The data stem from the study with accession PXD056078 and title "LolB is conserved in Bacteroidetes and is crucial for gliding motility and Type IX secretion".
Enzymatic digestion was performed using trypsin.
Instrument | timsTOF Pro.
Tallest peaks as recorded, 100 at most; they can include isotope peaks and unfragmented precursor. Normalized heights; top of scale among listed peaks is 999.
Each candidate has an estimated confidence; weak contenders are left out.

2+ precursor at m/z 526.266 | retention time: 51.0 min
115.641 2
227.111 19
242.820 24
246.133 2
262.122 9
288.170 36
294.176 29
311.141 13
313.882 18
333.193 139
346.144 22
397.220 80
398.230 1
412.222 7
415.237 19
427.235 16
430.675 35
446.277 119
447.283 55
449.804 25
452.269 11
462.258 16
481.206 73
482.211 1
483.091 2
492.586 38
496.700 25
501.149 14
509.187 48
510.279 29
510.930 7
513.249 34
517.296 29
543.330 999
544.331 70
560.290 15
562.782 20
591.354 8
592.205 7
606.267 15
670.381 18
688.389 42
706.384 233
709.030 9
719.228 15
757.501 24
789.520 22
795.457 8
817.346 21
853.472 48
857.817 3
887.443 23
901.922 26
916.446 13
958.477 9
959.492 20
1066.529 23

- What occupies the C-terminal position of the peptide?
  Lysine, i.e. K.

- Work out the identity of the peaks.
  333.193 -> y2, 446.277 -> y3, 543.330 -> y4, 706.384 -> y5, 853.472 -> y6, 427.235 -> y6++, 346.144 -> b3, 606.267 -> b5, 311.141 -> internal-FY, 560.290 -> internal-YPLW, 447.283 -> y3 isotope, 544.331 -> y4 isotope

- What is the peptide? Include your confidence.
  (pyro)-QSFYPLWK
Match confidence: very strong, 99%
Next best: none